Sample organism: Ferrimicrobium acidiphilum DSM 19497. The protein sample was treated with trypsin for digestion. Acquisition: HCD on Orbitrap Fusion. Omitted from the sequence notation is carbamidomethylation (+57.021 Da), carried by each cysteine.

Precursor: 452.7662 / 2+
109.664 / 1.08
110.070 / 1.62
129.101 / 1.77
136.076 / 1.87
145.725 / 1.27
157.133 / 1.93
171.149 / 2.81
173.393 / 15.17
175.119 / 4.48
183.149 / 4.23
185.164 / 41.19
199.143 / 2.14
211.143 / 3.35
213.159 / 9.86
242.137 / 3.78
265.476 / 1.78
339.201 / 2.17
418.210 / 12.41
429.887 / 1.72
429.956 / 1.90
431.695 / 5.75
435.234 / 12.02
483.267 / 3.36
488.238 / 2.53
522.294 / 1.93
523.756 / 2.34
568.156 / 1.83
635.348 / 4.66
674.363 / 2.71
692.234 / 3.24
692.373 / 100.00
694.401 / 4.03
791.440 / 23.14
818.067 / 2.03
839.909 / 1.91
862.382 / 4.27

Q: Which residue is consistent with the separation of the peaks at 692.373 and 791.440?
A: For a gap of 99.067, the match is valine (V), with residue mass 99.068.

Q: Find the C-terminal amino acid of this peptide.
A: It is arginine (R).

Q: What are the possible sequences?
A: IVGSIPYR
Confidence: almost certain, 99%

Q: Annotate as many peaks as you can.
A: 175.119 [y1], 435.234 [y3], 635.348 [y5], 692.373 [y6], 791.440 [y7], 213.159 [b2], 418.210 [y3-NH3], 674.363 [y6-H2O], 339.201 [b4-H2O], 185.164 [a2], 183.149 [int. IP-CO], 211.143 [int. IP], 136.076 [immonium Y]